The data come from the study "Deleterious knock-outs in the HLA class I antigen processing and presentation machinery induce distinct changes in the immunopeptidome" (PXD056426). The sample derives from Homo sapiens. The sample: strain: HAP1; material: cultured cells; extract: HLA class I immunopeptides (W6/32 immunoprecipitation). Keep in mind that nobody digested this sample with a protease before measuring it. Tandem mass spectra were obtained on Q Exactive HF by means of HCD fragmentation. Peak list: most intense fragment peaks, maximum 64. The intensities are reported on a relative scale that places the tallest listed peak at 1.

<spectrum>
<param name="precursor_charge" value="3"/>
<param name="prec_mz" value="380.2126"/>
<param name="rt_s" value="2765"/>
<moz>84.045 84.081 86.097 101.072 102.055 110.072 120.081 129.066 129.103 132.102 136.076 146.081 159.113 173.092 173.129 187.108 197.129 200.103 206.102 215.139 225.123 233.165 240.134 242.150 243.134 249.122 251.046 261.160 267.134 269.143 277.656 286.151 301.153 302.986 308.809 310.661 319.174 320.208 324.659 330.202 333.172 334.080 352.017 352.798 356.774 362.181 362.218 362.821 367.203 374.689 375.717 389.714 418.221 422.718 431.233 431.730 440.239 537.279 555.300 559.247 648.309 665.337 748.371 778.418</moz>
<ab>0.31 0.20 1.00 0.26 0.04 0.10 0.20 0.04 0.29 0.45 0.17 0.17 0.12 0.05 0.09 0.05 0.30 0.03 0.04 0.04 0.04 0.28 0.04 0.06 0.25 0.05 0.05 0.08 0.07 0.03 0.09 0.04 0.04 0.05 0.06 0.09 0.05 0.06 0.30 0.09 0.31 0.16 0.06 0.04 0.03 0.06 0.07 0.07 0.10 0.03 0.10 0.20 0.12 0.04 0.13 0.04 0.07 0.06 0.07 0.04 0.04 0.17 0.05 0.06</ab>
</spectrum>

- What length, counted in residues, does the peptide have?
  The peptide is 10 residues long.

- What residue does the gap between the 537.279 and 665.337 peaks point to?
  The gap amounts to 128.058; the matching residue is glutamine (Q) at residue mass 128.059.

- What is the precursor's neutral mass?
  First m/z − 1.00728, then × 3: 1137.616 Da.

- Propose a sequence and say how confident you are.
    KEHAAQLTQL (prob. 99%)

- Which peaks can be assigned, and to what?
  132.102: y1
537.279: b5
269.143: b5^2
665.337: b6
333.172: b6^2
778.418: b7
389.714: b7^2
440.239: b8^2
242.150: y2-18
243.134: y2-17
240.134: b2-18
648.309: b6-17
324.659: b6-17^2
431.233: b8-18^2
431.730: b8-17^2
197.129: int LT-18
200.103: int AQ
215.139: int LT
84.045: imm(E-18)
84.081: imm(K-17)
86.097: imm(L/I)
101.072: imm(Q)
102.055: imm(E)
110.072: imm(H)

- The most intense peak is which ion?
  What appears at m/z 86.097 is imm(L/I), namely the immonium ion of leucine or isoleucine.

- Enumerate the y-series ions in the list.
  y1.

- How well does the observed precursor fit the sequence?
  The calculated m/z is 380.2120, so the error is +1.5 ppm.